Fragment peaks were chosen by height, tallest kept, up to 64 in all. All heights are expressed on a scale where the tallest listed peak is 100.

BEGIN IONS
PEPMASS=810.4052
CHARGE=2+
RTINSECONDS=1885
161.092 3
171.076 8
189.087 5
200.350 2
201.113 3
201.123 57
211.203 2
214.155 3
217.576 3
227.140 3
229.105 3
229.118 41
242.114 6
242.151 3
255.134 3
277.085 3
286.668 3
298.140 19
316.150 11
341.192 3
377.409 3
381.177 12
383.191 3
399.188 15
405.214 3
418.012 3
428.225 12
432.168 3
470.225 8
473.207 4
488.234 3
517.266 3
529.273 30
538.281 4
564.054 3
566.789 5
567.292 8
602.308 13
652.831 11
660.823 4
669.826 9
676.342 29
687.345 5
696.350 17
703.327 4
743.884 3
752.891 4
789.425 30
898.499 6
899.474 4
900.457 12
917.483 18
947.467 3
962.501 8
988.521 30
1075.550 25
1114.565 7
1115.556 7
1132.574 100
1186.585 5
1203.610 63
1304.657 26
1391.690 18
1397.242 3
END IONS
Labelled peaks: {"1132.574": "y10", "1203.610": "y11", "201.123": "a2", "229.118": "b2", "789.425": "y6", "988.521": "y8", "529.273": "y4", "676.342": "y5", "1304.657": "y12", "1075.550": "y9", "298.140": "b3-H2O", "1391.690": "y13", "917.483": "y7", "696.350": "y13^2", "399.188": "b4-H2O", "602.308": "y11^2", "900.457": "y7-NH3", "428.225": "y3", "652.831": "y12^2", "316.150": "b3", "171.076": "int. ST-H2O", "470.225": "b5-H2O", "1115.556": "y10-NH3", "1114.565": "y10-H2O", "687.345": "y13-H2O^2", "1186.585": "y11-NH3", "566.789": "y10^2", "189.087": "int. ST", "538.281": "y9^2", "752.891": "y14^2", "703.327": "b8", "899.474": "y7-H2O", "743.884": "y14-H2O^2", "488.234": "b5", "341.192": "y2", "161.092": "int. ST-CO", "242.151": "int. QL", "214.155": "int. QL-CO"}
Candidate: DLSTAGSAQLFTSH[+57.0215]K
Assignment confidence: 0.70
Also possible: other (confidence 0.30)

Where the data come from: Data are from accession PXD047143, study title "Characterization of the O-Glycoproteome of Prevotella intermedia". The sample is from Prevotella intermedia ATCC 25611 = DSM 20706. enzyme=trypsin. Spectra were acquired on Orbitrap Fusion Lumos.